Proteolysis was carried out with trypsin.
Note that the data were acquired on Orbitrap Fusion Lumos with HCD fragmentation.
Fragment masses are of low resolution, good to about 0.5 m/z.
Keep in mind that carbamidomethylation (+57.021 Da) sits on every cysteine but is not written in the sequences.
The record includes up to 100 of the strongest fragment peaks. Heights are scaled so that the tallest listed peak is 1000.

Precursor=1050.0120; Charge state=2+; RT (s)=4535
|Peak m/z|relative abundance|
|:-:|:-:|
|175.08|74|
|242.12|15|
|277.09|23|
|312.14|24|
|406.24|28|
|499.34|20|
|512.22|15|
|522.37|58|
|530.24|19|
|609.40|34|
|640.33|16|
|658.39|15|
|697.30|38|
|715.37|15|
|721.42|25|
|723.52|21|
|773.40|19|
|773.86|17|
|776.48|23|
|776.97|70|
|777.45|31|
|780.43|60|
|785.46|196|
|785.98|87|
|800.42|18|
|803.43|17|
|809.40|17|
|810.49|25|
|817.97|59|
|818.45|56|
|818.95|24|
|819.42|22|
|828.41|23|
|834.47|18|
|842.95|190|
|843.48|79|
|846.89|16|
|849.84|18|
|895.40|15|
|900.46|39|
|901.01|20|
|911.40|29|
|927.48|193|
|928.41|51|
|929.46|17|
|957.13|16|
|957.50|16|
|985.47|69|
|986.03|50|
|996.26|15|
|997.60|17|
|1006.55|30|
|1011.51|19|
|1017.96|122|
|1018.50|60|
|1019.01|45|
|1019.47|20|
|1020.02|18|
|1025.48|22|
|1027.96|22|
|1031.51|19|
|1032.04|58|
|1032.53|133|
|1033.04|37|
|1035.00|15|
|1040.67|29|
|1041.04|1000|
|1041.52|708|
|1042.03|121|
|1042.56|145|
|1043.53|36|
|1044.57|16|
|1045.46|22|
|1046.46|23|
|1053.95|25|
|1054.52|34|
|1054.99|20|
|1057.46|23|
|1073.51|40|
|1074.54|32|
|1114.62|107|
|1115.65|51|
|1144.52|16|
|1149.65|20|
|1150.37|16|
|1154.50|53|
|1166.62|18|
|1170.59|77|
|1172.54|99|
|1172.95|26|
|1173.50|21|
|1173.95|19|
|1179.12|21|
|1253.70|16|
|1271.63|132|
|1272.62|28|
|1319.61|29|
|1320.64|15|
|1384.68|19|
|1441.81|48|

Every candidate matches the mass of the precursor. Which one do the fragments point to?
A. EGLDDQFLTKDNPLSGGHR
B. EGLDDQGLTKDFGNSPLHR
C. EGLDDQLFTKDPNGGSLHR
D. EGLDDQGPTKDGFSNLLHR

B

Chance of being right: 0.99
Matched peaks: 175.08 = y1, 312.14 = y2, 522.37 = y4, 609.40 = y5, 697.30 = b7-H2O, 721.42 = y13++, 723.52 = y6, 780.43 = y7, 785.46 = y14++, 810.49 = b8-H2O, 828.41 = b8, 842.95 = y15++, 900.46 = y16++, 911.40 = b9-H2O, 927.48 = y8, 928.41 = y8 13C, 985.47 = y18++, 1025.48 = y9-NH3, 1041.04 = precursor-H2O++, 1057.46 = b10, 1154.50 = b11-H2O, 1170.59 = y10, 1172.54 = b11, 1271.63 = y11, 1272.62 = y11 13C, 1319.61 = b12, 1320.64 = b12 13C, 1441.81 = y13